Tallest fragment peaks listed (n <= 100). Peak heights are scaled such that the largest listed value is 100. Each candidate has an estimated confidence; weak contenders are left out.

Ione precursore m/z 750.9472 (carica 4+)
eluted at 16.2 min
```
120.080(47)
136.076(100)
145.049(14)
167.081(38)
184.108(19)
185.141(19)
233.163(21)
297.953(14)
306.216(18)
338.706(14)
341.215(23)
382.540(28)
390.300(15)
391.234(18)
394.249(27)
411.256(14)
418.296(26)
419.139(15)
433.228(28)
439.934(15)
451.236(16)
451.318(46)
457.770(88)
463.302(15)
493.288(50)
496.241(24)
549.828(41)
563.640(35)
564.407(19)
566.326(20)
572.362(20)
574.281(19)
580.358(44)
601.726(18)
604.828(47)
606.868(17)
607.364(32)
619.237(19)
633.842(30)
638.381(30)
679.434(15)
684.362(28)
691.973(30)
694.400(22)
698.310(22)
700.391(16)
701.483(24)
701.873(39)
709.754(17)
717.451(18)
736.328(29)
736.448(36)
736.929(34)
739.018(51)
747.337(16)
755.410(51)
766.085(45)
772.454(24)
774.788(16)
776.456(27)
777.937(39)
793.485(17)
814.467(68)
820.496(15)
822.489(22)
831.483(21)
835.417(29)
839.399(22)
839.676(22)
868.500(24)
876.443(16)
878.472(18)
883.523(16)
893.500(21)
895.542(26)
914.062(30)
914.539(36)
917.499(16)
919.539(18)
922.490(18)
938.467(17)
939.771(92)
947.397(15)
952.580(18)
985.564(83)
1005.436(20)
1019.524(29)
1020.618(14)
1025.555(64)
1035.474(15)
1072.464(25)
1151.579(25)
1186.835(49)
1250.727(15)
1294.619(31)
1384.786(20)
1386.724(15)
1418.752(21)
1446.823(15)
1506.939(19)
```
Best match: (+304.21)-IGYIYALLFVNK(+304.21)NFGVEK(+304.21)
Confidence: 99%
Molecular formula: C126[13C]21H229N25[15N]6O34 | Precursor mass error: -2.4 ppm | Cleavages seen: 9 of 17 | Residues whose order the peaks leave open: G2-Y3, I4-A6, L7-V10, N11-N13
Ion assignments: 451.32 is y1, 580.36 is y2, 679.43 is y3, 736.45 is y4, 883.52 is y5, 772.45 is y8 2+, 418.30 is b1, 638.38 is b3, 985.56 is b6, 390.30 is a1, 120.08 is Imm-F, 136.08 is Imm-Y

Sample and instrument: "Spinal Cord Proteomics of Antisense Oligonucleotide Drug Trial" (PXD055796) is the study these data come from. Taxonomy: Homo sapiens. The peptides come from proteins digested with trypsin. Instrument used: Orbitrap Astral. Fragmentation used: HCD.